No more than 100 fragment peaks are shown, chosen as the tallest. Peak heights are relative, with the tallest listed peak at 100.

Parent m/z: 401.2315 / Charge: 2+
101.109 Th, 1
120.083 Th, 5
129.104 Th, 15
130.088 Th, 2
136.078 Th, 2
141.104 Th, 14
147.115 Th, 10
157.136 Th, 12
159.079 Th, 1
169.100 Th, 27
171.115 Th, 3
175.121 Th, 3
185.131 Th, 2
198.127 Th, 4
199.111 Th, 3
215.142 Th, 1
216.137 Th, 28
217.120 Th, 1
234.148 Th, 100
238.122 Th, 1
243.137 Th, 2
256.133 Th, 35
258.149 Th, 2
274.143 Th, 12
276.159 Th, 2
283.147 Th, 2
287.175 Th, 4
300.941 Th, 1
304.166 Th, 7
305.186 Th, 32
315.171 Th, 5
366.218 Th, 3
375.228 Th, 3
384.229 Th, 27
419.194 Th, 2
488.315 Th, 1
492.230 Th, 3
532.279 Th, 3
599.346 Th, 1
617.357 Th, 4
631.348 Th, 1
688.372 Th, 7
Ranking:
1. LGVIDER (confidence 90%)
Monoisotopic mass: 800.4392 Da
Matched intensity: 7%
Bond coverage: 6 of 6
Neutral mass: 800.448 Da
Order not fixed by the main ion series: none
Annotation:
* 171.115 = b2
* 175.121 = y1
* 304.166 = y2
* 419.194 = y3
* 532.279 = y4
* 631.348 = y5
* 688.372 = y6

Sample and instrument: The sample: material: bacterial cells; medium: meat simulation medium; time: exponential growth phase. The digesting enzyme was trypsin. Spectra were acquired by HCD fragmentation; the instrument was Q Exactive HF-X.